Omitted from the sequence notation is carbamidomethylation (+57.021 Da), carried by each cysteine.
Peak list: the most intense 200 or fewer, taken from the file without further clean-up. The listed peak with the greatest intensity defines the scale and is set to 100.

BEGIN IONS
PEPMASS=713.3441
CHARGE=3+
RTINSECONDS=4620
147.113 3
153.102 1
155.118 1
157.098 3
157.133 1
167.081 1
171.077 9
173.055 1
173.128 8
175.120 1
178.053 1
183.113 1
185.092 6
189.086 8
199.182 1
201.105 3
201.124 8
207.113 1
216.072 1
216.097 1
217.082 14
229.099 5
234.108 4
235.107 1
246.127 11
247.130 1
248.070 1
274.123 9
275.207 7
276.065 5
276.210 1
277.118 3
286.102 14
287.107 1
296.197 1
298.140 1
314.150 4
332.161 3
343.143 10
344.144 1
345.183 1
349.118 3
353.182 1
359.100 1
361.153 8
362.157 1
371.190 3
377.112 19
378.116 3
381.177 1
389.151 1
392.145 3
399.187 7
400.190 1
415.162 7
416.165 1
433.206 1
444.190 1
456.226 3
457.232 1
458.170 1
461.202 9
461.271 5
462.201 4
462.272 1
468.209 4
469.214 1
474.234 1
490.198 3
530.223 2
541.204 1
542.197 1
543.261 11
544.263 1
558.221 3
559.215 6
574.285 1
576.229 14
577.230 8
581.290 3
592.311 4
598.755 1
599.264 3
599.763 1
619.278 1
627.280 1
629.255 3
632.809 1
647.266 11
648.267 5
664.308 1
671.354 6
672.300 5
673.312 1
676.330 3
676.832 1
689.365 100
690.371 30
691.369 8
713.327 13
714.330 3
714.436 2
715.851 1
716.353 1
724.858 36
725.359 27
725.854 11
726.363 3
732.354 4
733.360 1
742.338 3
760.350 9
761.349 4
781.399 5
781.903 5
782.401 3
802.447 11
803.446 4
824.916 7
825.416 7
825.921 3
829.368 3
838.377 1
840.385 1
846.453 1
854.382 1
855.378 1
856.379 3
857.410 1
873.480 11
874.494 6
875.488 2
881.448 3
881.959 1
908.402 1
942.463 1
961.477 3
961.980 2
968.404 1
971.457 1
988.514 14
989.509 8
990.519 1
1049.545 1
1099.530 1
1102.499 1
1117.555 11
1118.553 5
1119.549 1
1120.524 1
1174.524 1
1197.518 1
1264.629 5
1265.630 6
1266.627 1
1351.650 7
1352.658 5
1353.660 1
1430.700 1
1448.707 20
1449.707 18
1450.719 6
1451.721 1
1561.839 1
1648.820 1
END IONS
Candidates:
#1 TDCLSLPSFEN[+0.9840]AIPMGEKK - high
Formula: C92H148N22O32S2 | Theoretical neutral mass: 2137.0071 Da | Intensity explained: 80% | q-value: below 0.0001 | Protein match: Complement factor H (CFH, P08603) | Protein positions: 987-1005 | Protein's organism: Homo sapiens | Observed mass: 2137.010 Da | Order not fixed by the main ion series: T1-D2, G16-E17
Ion assignments: [(147.113, "y1"), (157.098, "internal-PS-CO"), (167.081, "internal-PS-H2O"), (173.128, "internal-LS-CO"), (183.113, "internal-LS-H2O"), (185.092, "internal-PS"), (189.086, "a2"), (201.105, "internal-PM-CO"), (201.124, "internal-LS"), (207.113, "internal-SF-CO"), (217.082, "b2"), (229.099, "internal-PM"), (235.107, "internal-SF"), (246.127, "internal-CL-CO"), (247.130, "internal-CL-CO M+1"), (248.070, "internal-DC-CO"), (274.123, "internal-CL"), (275.207, "y2"), (276.065, "internal-DC"), (276.210, "y2 M+1"), (277.118, "internal-FE"), (314.150, "internal-PSF-H2O"), (332.161, "internal-PSF"), (343.143, "internal-CLS-H2O"), (344.144, "internal-CLS-H2O M+1"), (345.183, "y6²⁺"), (349.118, "a3"), (359.100, "b3-H2O"), (361.153, "internal-CLS"), (362.157, "internal-CLS M+1"), (377.112, "b3"), (378.116, "b3 M+1"), (389.151, "internal-DCL"), (392.145, "internal-FEN[+0.9840]"), (415.162, "internal-PMGE"), (416.165, "internal-PMGE M+1"), (461.202, "internal-PSFE"), (461.271, "y4"), (462.201, "a4"), (462.272, "y4 M+1"), (474.234, "internal-CLSL"), (490.198, "b4"), (543.261, "internal-PMGEK"), (544.263, "internal-PMGEK M+1"), (559.215, "b5-H2O"), (576.229, "internal-PSFEN[+0.9840]"), (577.230, "internal-PSFEN[+0.9840] M+1"), (592.311, "y5"), (632.809, "y11²⁺"), (647.266, "internal-PSFEN[+0.9840]A"), (648.267, "internal-PSFEN[+0.9840]A M+1"), (671.354, "y6-H2O"), (672.300, "b6-H2O"), (676.330, "y12²⁺"), (676.832, "y12²⁺ M+1"), (689.365, "y6"), (690.371, "y6 M+1"), (691.369, "y6 M+2"), (715.851, "y13-H2O²⁺"), (716.353, "y13-H2O²⁺ M+1"), (724.858, "y13²⁺"), (725.359, "y13²⁺ M+1"), (725.854, "y13²⁺ M+2"), (781.399, "y14²⁺"), (781.903, "y14²⁺ M+1"), (782.401, "y14²⁺ M+2"), (802.447, "y7"), (803.446, "y7 M+1"), (824.916, "y15²⁺"), (825.416, "y15²⁺ M+1"), (825.921, "y15²⁺ M+2"), (856.379, "b8-H2O"), (873.480, "y8"), (961.477, "y17²⁺"), (961.980, "y17²⁺ M+1"), (988.514, "y9"), (989.509, "y9 M+1"), (990.519, "y9 M+2"), (1117.555, "y10"), (1118.553, "y10 M+1"), (1119.549, "y10 M+2"), (1264.629, "y11"), (1265.630, "y11 M+1"), (1266.627, "y11 M+2"), (1351.650, "y12"), (1352.658, "y12 M+1"), (1353.660, "y12 M+2"), (1430.700, "y13-H2O"), (1448.707, "y13"), (1449.707, "y13 M+1"), (1450.719, "y13 M+2"), (1451.721, "y13 M+3"), (1648.820, "y15")]

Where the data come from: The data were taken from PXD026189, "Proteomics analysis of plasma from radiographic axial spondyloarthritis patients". The sample derives from Homo sapiens. Sample conditions: material: depleted plasma; treatment: adalimumab; clinical group: axial spondyloarthritis, non-responder. Enzyme used for proteolysis: trypsin. The instrument in this experiment was Q Exactive HF.